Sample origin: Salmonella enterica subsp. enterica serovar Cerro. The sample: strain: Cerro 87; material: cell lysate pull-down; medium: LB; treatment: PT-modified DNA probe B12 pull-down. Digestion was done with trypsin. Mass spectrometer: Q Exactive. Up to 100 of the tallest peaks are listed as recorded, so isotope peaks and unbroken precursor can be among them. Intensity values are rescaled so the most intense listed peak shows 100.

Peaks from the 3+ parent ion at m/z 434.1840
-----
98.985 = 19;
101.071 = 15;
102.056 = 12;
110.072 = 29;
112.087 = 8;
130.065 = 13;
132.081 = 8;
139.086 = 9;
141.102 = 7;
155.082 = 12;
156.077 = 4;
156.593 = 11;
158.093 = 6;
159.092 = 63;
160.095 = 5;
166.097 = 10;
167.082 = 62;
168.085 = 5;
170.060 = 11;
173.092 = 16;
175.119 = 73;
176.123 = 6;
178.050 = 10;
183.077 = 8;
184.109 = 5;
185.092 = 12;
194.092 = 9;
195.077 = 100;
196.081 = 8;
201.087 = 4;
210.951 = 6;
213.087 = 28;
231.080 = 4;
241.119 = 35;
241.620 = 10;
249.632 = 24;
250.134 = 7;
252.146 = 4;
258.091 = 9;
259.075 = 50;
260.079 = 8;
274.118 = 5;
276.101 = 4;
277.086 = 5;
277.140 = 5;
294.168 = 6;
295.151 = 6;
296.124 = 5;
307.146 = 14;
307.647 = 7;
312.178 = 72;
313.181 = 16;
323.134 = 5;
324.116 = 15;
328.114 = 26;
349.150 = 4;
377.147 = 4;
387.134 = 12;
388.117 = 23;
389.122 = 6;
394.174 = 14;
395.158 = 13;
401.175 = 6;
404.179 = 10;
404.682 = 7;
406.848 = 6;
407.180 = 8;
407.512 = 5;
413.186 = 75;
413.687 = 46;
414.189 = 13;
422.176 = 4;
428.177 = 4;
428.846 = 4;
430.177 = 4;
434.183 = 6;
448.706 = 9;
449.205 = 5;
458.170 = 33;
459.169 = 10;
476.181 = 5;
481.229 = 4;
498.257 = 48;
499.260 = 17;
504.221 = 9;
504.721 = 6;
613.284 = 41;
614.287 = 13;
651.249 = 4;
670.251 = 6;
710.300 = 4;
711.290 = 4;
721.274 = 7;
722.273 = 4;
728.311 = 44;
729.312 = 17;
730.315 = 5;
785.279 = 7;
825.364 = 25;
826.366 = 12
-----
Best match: QM[Oxidation]EAPDDWHR (confidence 0.99)
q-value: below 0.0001
Peak assignments: y1 at 175.119; y2 at 312.178; y2(2+) at 156.593; y3 at 498.257; y3(2+) at 249.632; y4 at 613.284; y4(2+) at 307.146; y5 at 728.311; y6 at 825.364; y6(2+) at 413.186; y7(2+) at 448.706; b2 at 276.101; b4 at 476.181; y1-NH3 at 158.093; y2-H2O at 294.168; y2-NH3 at 295.151; y3-NH3 at 481.229; y3-NH3(2+) at 241.119; y5-H2O at 710.300; y5-NH3 at 711.290; y6-H2O(2+) at 404.179; y8-H2O(2+) at 504.221; b2-H2O at 258.091; b2-NH3 at 259.075; b3-H2O at 387.134; b3-NH3 at 388.117; b4-H2O at 458.170; b6-H2O at 670.251; b7-H2O at 785.279; a1 at 101.071; a3 at 377.147; precursor-H2O(3+) at 428.177; precursor(3+) at 434.183; internal EA-CO at 173.092; internal EA-H2O at 183.077; internal PD-CO at 185.092; internal EA at 201.087; internal PD at 213.087; internal M[Oxidation]E at 277.086; internal PDD at 328.114; internal PDDWH at 651.249; E immonium at 102.056; H immonium at 110.072; R-NH3 immonium at 112.087; W immonium at 159.092; W immonium+i at 160.095; y1+i at 176.123; y3-NH3(2+)+i at 241.620; y3(2+)+i at 250.134; b2-NH3+i at 260.079; y4(2+)+i at 307.647; y2+i at 313.181; b3-NH3+i at 389.122; y6-H2O(2+)+i at 404.682; y6(2+)+i at 413.687; y6(2+)+2i at 414.189; y7(2+)+i at 449.205; b4-H2O+i at 459.169; y3+i at 499.260; y8-H2O(2+)+i at 504.721; y4+i at 614.287; y5+i at 729.312; y5+2i at 730.315; y6+i at 826.366